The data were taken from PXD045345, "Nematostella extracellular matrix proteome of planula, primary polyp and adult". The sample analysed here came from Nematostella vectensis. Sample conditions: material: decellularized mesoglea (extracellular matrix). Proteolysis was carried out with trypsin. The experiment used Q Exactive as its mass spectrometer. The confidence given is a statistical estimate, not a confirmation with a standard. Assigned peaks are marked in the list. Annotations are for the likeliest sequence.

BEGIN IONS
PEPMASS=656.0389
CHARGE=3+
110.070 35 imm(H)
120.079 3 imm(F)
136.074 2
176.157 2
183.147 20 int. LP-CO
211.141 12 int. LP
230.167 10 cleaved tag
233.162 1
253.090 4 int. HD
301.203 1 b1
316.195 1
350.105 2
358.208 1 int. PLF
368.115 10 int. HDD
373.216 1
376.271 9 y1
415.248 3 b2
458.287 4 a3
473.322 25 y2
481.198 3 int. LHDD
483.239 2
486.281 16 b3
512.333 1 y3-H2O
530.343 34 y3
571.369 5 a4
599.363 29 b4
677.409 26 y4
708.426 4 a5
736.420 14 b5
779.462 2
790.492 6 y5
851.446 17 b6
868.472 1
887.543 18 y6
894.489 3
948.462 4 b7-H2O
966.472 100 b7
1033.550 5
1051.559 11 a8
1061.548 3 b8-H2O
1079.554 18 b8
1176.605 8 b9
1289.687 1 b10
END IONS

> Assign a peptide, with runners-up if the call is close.
(+229.16)-ANALHDDLPLFGPK(+229.16) [secure]